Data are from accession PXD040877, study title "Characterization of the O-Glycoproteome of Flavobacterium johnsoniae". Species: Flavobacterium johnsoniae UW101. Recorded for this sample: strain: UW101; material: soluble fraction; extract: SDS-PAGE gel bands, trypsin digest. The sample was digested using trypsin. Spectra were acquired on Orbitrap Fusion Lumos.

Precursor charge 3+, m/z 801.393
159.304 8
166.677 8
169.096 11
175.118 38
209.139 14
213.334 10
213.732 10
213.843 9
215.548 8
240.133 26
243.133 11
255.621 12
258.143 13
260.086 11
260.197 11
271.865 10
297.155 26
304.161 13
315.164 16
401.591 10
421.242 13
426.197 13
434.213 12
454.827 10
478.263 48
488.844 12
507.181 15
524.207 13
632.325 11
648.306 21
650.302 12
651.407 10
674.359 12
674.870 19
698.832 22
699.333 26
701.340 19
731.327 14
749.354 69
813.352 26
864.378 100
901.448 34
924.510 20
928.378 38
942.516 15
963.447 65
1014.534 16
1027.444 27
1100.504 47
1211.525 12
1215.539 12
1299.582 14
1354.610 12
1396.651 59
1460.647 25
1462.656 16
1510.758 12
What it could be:
1) KADGSLEKLPAQHVDTGM[Oxidation]GFER - 90%
Molecular formula: C102H164N30O35S
Calculated monoisotopic mass: 2401.1696 Da
Species: Flavobacterium johnsoniae
Fragment assignments: [(175.118, "y1"), (240.133, "internal-GSL-H2O"), (258.143, "internal-GSL"), (260.086, "internal-DGS"), (297.155, "b3-H2O"), (304.161, "y2"), (315.164, "b3"), (434.213, "internal-PAQH"), (648.306, "y6-CH4SO"), (701.340, "b7"), (749.354, "y7-CH4SO"), (813.352, "y7"), (864.378, "y8-CH4SO"), (924.510, "b9-H2O"), (928.378, "y8"), (942.516, "b9"), (963.447, "y9-CH4SO"), (1027.444, "y9"), (1100.504, "y10-CH4SO"), (1396.651, "y13-CH4SO"), (1460.647, "y13")]